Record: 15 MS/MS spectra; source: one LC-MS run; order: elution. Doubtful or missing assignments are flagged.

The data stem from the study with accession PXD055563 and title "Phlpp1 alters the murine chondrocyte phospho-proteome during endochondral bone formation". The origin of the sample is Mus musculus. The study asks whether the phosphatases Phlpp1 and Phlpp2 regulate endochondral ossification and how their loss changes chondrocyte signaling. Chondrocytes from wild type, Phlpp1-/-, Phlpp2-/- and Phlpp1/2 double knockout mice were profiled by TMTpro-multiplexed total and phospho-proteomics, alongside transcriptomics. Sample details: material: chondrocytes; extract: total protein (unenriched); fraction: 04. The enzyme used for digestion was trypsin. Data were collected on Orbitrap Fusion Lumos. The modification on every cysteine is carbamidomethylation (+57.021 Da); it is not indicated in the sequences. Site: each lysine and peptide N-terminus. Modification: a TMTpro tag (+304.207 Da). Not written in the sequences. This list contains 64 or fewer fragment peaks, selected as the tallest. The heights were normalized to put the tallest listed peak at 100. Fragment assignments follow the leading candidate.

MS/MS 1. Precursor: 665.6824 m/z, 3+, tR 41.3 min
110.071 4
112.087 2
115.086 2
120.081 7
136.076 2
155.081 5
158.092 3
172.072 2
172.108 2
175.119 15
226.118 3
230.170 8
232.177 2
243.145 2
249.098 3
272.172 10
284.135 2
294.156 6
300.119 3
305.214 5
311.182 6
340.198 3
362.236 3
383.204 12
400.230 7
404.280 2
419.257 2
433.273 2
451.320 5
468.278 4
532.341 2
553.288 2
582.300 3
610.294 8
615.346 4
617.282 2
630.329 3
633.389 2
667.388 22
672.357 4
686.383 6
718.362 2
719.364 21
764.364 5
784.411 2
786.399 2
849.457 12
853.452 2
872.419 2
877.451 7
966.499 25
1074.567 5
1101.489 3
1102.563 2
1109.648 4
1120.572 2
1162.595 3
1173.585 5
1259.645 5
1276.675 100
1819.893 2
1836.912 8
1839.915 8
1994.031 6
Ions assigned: y13 (1276.675), y10 (966.499), y7 (667.388), b5 (719.364), y1 (175.119), y4-NH3 (383.204), internal-PGRP(+15.99)GE (610.294), y4 (400.230), internal-PGR (311.182), whole tag (305.214), y13-NH3 (1259.645), internal-PG (155.081), y13-NH3++ (630.329), y1-NH3 (158.092), internal-PGA (226.118), internal-P(+15.99)GE (300.119), y12-NH3 (1162.595), b1 (362.236), y11-NH3++ (553.288), internal-NG (172.072), y9 (853.452), b2 (433.273), Imm-R-NH3 (112.087)
Sequence: GANGDPGRP(+15.99)GEPGLPGAR
Confidence: about even, 40%

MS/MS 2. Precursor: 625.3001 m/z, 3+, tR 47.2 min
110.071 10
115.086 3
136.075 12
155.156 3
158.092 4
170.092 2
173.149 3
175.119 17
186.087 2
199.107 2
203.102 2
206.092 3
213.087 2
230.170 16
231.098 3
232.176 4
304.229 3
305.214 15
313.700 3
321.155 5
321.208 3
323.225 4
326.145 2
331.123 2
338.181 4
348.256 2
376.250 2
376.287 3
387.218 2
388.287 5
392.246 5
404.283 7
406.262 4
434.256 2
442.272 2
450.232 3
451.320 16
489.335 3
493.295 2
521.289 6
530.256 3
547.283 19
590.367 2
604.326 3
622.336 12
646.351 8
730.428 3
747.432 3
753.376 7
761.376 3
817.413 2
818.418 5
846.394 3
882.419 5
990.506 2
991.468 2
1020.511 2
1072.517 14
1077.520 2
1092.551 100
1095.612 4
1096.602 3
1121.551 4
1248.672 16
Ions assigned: y5 (547.283), y1 (175.119), whole tag (305.214), b3 (622.336), y6 (646.351), b4 (753.376), b2 (521.289), b5 (882.419), b1 (392.246), y1-NH3 (158.092), b3-H2O (604.326), y5-NH3 (530.256), y4 (450.232), y7 (761.376), y9 (991.468), a2 (493.295)
Sequence: SETMETEDVPTSSR with an M+1 precursor
Confidence: almost certain, 99%
Molecular formula: C69[13C]7H126N18[15N]2O32S
Intensity explained: 27%
Backbone bonds with an ion: 10 of 13
Source protein: Transferrin receptor protein 1 (Tfrc, Q62351)

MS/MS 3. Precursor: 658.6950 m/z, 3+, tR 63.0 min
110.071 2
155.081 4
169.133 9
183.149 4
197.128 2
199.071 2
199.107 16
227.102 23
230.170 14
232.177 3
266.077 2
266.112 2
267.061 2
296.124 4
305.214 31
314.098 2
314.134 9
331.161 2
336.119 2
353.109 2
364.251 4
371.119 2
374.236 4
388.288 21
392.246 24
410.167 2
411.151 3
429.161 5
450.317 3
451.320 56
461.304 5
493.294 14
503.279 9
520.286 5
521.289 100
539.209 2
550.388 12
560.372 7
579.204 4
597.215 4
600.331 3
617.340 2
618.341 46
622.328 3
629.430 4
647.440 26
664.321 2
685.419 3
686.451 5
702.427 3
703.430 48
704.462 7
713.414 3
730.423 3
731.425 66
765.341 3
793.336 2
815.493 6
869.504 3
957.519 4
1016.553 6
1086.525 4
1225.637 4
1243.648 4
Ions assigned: b2 (521.289), b4 (731.425), y1 (451.320), a4 (703.430), b3 (618.341), whole tag (305.214), y3 (647.440), b1 (392.246), internal-EP (227.102), internal-EP-CO (199.107), a2 (493.294), y2 (550.388), internal-PV-CO (169.133), b2-H2O (503.279), internal-PES (314.134), y4 (704.462), y5-H2O (815.493), y4-H2O (686.451), internal-PESN(-17.03)EG (597.215), internal-PES-H2O (296.124), internal-GP (155.081), y9-H2O (1225.637), b6 (957.519), y3-H2O (629.430), y9 (1243.648), a1 (364.251), b3-H2O (600.331), internal-PESN(-17.03) (411.151), y9++ (622.328), b4-H2O (713.414), internal-SN(-17.03)EG (371.119), internal-ESN(-17.03) (314.098), internal-PV (197.128)
Sequence: SEPIPESN(-17.03)EGPVK
Confidence: more likely than not, 75%

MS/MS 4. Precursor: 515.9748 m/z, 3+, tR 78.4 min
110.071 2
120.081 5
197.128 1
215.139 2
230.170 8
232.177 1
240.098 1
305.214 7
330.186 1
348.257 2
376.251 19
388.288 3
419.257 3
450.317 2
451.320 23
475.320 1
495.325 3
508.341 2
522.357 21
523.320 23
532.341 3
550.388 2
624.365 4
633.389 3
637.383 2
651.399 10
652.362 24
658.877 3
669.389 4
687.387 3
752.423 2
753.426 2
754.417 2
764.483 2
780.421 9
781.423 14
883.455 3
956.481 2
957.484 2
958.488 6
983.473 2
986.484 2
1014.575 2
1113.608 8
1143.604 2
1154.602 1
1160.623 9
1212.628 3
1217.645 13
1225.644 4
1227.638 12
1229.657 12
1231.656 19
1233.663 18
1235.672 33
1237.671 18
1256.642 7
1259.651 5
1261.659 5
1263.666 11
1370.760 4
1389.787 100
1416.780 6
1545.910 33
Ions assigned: parent (1545.910), y1 (451.320), whole tag (305.214), b2 (532.341), b1 (419.257), y2 (508.341), y6 (1014.575), y3++ (330.186)
Sequence: NIILEEGK plus a sodium ion in place of a proton (+21.982 Da), site not determined
Confidence: about even, 40%

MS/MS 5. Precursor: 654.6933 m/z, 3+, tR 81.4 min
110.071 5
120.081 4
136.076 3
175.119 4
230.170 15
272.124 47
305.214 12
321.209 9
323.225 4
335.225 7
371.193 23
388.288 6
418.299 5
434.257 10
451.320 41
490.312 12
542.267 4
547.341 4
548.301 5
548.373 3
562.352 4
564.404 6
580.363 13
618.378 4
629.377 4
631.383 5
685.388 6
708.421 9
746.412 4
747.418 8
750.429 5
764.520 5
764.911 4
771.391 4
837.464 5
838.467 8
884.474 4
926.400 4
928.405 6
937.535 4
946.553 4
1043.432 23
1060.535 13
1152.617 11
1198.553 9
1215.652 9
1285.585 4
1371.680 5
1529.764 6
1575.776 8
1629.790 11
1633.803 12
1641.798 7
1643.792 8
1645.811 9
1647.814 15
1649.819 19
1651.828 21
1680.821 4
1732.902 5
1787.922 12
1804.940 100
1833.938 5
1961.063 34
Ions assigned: y1 (451.320), whole tag (305.214), b1 (434.257), y8 (1215.652), b8 (1198.553), b4 (747.418), y2 (564.404), y4 (764.520), b3 (618.378), b2 (547.341), b9 (1285.585), y11++ (764.911)
Sequence: ELAEAQDDSILK + a sodium ion in place of a proton (+21.982 Da) (site open)
Confidence: highly likely, 90%
Source protein: ATP synthase F(0) complex subunit e, mitochondrial (Atp5me, Q06185)

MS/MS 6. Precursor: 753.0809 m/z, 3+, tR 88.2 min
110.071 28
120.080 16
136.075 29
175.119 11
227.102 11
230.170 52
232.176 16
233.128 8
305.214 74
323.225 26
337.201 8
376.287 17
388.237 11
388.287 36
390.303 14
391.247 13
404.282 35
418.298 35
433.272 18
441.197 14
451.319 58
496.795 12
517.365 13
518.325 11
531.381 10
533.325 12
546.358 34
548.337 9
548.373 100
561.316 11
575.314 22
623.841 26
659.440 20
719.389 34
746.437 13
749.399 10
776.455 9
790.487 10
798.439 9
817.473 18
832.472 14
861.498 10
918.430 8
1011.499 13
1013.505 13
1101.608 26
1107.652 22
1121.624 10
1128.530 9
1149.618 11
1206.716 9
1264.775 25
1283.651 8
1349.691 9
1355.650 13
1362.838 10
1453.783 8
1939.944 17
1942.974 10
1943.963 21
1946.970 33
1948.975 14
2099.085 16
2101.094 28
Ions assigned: whole tag (305.214), y1 (451.319), b1 (418.298), a1 (390.303), b2 (531.381), y2-NH3 (548.337), y4 (776.455), y9 (1283.651)
Sequence: LIASVADDEAAVPNNK with a sodium ion in place of a proton (+21.982 Da); the site is not settled
Confidence: about even, 40%

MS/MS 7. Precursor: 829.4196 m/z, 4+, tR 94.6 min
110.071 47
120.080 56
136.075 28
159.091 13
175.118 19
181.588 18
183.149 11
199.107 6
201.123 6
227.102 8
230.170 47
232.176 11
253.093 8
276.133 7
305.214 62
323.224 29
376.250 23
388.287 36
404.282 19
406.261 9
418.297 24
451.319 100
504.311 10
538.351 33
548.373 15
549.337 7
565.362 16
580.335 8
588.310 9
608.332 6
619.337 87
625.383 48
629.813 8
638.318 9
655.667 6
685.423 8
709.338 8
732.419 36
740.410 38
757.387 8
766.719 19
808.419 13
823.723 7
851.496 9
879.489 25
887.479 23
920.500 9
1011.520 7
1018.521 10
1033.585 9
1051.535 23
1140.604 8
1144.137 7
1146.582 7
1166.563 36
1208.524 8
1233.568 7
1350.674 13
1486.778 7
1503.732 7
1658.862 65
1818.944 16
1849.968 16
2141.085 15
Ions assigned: y1 (451.319), b3 (619.337), whole tag (305.214), Imm-F (120.080), y3 (625.383), Imm-H (110.071), y4 (740.410), b8 (1166.563), b4 (732.419), y2 (538.351), b5 (879.489), b7 (1051.535), y5 (887.479), b1 (376.250), b11 (1849.968), y9 (1350.674), y6 (1018.521), b2 (504.311), y8-H2O++ (638.318), a5 (851.496), b10++ (709.338), internal-DH (253.093), y7 (1146.582), b13++ (1011.520), internal-FQ (276.133), b12+++ (655.667)
Sequence: AQDLFGDDHNKN(+0.98)GFQMFDSSK
Confidence: highly likely, 90%
Molecular formula: C127[13C]21H223N31[15N]6O46S
Precursor error: -0.1 ppm
Intensity explained: 57%
Backbone bonds with an ion: 18 of 20
Source protein: Melanotransferrin (Meltf, Q9R0R1)

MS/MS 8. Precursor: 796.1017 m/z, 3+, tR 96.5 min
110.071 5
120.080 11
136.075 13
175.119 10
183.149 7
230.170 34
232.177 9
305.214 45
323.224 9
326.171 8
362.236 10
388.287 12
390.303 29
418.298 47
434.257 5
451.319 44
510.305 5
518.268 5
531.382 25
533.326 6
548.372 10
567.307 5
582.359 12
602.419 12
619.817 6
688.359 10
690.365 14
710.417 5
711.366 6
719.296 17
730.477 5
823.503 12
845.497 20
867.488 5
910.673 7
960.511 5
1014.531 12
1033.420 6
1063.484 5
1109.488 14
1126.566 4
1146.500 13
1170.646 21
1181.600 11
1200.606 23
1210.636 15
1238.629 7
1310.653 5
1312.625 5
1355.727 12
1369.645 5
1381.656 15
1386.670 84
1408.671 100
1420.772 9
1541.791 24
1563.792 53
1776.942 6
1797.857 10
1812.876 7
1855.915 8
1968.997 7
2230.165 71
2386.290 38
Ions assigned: b12 (1563.792), b1 (418.298), whole tag (305.214), y1 (451.319), parent (2386.290), a1 (390.303), b2 (531.382), y11 (1541.791), y7 (1170.646), b5 (845.497), y4 (823.503), y2 (582.359), b3 (602.419), y9 (1355.727), y14 (1855.915), y15 (1968.997), b4 (730.477), y5 (960.511), y3 (710.417)
Sequence: ILAQDGEGQPIDIQMK with a sodium ion in place of a proton (+21.982 Da); the site is not settled
Confidence: highly likely, 90%
Source protein: Filamin-B (Flnb, Q80X90)

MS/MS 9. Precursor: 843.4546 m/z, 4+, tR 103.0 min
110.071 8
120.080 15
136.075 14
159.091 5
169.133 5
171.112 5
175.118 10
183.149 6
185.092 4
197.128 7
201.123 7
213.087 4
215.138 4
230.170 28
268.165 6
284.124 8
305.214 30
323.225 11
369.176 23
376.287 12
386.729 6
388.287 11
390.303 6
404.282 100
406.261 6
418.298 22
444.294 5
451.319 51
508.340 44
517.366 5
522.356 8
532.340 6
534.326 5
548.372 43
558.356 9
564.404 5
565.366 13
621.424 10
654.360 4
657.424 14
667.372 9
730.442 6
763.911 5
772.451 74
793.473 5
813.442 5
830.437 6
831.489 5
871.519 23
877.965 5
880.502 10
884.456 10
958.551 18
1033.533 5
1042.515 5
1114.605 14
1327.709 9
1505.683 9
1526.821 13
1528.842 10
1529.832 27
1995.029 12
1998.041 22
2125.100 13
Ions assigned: no ion series assigned
Sequence: no confident match

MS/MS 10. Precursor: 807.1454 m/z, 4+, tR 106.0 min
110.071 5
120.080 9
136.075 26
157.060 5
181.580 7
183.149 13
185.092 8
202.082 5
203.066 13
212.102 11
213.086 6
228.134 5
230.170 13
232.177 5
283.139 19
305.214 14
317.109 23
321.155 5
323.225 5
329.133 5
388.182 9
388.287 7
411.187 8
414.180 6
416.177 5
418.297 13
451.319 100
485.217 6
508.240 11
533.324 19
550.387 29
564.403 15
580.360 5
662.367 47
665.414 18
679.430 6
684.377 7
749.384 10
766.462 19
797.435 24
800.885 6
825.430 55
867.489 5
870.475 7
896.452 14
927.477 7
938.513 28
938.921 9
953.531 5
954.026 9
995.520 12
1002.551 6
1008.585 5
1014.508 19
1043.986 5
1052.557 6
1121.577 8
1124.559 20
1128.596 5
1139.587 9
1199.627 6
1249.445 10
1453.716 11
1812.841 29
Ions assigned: y1 (451.319), b4 (825.430), b3 (662.367), y13-CH4SO (1812.841), b5 (938.513), Imm-Y (136.075), a4 (797.435), b2 (533.324), y2 (564.403), whole tag (305.214), b1 (418.297), y13++ (938.921), b7 (1139.587), b7-H2O (1121.577), internal-SP (185.092), y3 (679.430), internal-PD (213.086), b6 (1052.557), internal-LN (228.134), y15++ (1043.986), internal-NS (202.082)
Sequence: LDEYLNSPLPDEIDENSM(+15.99)EDIK with a sodium ion in place of a proton (+21.982 Da) (unlocalised)
Confidence: more likely than not, 75%
Alternatives: LDEYLNSPLP(+15.99)DEIDENSMEDIK plus a sodium ion in place of a proton (+21.982 Da), site not determined, less likely, 10%
Localization is not certain.
Source protein: Chloride intracellular channel protein 4 (Clic4, Q9QYB1)

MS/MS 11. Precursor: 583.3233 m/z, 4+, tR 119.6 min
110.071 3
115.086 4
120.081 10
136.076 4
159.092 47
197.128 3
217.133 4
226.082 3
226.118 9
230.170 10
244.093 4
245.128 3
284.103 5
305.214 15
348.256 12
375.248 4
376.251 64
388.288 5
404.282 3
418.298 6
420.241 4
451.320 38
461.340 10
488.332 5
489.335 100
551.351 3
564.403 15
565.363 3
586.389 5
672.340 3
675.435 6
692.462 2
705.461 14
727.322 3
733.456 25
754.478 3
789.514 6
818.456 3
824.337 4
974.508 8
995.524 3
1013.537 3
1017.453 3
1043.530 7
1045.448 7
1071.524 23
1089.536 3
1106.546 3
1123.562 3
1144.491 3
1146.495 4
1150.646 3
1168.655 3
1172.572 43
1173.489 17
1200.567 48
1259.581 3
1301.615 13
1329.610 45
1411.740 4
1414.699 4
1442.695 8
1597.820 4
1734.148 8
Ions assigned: b2 (489.335), b1 (376.251), b7 (1200.567), Imm-W (159.092), b8 (1329.610), a7 (1172.572), y1 (451.320), b4 (733.456), y2 (564.403), whole tag (305.214), a4 (705.461), a8 (1301.615), a1 (348.256), Imm-F (120.081), a2 (461.340), internal-PQ (226.118), b9 (1442.695), y4 (789.514), y3-NH3 (675.435), b3 (586.389), a9 (1414.699), internal-PF-CO (217.133), y9 (1411.740), y10 (1597.820), internal-VP (197.128), internal-PF (245.128), y3 (692.462)
Sequence: ALPFWNEEIVPQIK plus a calcium ion in place of two protons (+37.947 Da), site not determined
Confidence: highly likely, 90%
Source protein: Phosphoglycerate mutase 1 (Pgam1, Q9DBJ1)

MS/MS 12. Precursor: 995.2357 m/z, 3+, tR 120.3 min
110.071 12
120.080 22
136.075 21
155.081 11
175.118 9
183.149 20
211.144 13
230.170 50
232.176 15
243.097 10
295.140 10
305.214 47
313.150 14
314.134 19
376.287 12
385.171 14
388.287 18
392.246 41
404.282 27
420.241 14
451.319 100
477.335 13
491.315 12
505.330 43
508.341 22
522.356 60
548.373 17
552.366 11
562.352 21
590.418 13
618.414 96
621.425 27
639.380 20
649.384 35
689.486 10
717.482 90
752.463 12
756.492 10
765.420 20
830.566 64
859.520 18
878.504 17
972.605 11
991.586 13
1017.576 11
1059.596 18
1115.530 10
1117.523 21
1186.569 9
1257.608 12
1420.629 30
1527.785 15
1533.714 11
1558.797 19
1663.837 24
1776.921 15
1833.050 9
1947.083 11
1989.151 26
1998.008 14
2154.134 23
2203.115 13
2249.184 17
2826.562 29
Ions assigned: y1 (451.319), b3 (618.414), b4 (717.482), b5 (830.566), y2 (522.356), whole tag (305.214), b2 (505.330), b1 (392.246), y3 (621.425), y18 (2154.134), internal-IP-CO (183.149), y12 (1558.797), internal-PNT (313.150), a3 (590.418), a2 (477.335), internal-IP (211.144), b16 (1947.083), internal-PNT-H2O (295.140), a4 (689.486)
Sequence: SLLVIPNTLAVNAAQDSTDLVAK and a sodium ion in place of a proton (+21.982 Da), position not fixed by the fragments
Confidence: about even, 40%

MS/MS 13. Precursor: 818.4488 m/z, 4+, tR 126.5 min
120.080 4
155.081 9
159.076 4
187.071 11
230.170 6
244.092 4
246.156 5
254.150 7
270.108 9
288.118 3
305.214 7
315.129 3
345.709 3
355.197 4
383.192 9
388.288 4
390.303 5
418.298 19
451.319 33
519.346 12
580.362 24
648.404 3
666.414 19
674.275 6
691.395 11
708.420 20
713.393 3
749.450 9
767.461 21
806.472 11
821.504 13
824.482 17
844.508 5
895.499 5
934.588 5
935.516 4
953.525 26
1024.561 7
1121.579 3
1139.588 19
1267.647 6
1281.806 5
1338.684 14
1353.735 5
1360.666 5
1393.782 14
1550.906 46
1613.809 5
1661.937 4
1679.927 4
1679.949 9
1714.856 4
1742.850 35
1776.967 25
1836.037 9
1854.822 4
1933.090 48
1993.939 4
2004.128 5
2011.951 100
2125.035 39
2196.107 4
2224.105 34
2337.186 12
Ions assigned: b17 (2011.951), y15 (1933.090), b18 (2125.035), b14 (1742.850), b19 (2224.105), y1 (451.319), b6 (953.525), y2 (580.362), b4 (767.461), y3 (708.420), b8 (1139.588), b1 (418.298), b3 (666.414), b5 (824.482), b10 (1338.684), y4 (821.504), b2 (519.346), b20 (2337.186), b5-H2O (806.472), y3-NH3 (691.395), internal-GE (187.071), y12 (1679.949), internal-PGDI (383.192), internal-PGD (270.108), internal-PG (155.081), y14 (1836.037), b4-H2O (749.450), whole tag (305.214), b7 (1024.561), internal-PGV (254.150), b9 (1267.647), y5 (934.588), y16 (2004.128), a1 (390.303), b6-H2O (935.516), b17-H2O (1993.939), a19 (2196.107), a14 (1714.856), y12-H2O (1661.937), Imm-F (120.080), internal-TG (159.076), internal-DQ (244.092), internal-ADQ (315.129), b3-H2O (648.404), internal-TGE (288.118), b8-H2O (1121.579), y3-H2O++ (345.709)
Sequence: ITFTGEADQAPGVEPGDIVLLLQEK with a sodium ion in place of a proton (+21.982 Da); the site is not settled
Confidence: highly likely, 90%
Source protein: DnaJ homolog subfamily A member 2 (Dnaja2, Q9QYJ0)

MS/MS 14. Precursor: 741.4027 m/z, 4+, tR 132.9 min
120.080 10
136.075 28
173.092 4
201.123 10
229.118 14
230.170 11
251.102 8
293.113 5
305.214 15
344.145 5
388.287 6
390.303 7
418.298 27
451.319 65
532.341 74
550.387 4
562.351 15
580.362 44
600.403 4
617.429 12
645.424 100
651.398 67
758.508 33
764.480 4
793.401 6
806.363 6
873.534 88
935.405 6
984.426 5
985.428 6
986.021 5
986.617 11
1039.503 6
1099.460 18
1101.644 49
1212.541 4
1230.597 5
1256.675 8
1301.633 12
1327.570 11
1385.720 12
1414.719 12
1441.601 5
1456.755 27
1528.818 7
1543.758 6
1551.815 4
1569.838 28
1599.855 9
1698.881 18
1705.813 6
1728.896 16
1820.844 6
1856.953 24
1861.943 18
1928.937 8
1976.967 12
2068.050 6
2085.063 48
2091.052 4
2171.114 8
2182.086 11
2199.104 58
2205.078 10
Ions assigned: b3 (645.424), b5 (873.534), b2 (532.341), y3 (651.398), y1 (451.319), b16 (2199.104), b7 (1101.644), b15 (2085.063), y2 (580.362), b4 (758.508), y11 (1569.838), Imm-Y (136.075), b1 (418.298), y10 (1456.755), y13 (1861.943), y12 (1698.881), whole tag (305.214), y2-H2O (562.351), internal-LD (229.118), y9 (1385.720), y14 (1976.967), a3 (617.429), b6 (986.617), b16-NH3 (2182.086), internal-LD-CO (201.123), y16 (2205.078), y8 (1256.675), a16 (2171.114), a1 (390.303), b15-NH3 (2068.050), internal-DLD (344.145), internal-YE (293.113), y4 (764.480), y11-H2O (1551.815)
Sequence: LNLLDLDYELAEQLDNIAEK, carrying a sodium ion in place of a proton (+21.982 Da) at an undetermined site
Confidence: highly likely, 90%
Source protein: Collagen alpha-3(VI) chain (Col6a3, E9PWQ3)

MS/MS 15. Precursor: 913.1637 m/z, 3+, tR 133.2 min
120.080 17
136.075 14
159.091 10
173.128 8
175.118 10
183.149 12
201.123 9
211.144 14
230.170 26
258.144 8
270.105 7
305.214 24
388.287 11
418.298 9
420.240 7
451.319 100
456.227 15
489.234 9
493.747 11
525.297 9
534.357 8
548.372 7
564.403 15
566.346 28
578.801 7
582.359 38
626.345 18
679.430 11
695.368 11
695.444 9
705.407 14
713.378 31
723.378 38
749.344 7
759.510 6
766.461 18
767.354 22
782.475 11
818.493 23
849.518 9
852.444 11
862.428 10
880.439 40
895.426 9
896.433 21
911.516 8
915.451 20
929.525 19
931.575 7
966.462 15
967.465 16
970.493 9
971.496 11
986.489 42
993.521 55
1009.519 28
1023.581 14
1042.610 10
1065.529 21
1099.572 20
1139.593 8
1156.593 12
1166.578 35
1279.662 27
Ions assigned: y1 (451.319), b6 (993.521), b5 (880.439), y2 (566.346), whole tag (305.214), b4 (767.354), y5 (929.525), y4 (766.461), Imm-Y (136.075), y3 (679.430), a5 (852.444), b5-H2O (862.428), y6 (1042.610), y5-H2O (911.516), b1 (420.240), b4-H2O (749.344)
Sequence: DMESLLPLM(+15.99)NMVIYSIDK with an M+1 precursor
Confidence: about even, 40%
Alternatives: DMESLLPLMNM(+15.99)VIYSIDK with an M+1 precursor, about even, 40%; DMESLLP(+15.99)LMNMVIYSIDK with an M+1 precursor, less likely, 10%
Localization is not certain.
Source protein: PAT complex subunit CCDC47 (Ccdc47, Q9D024)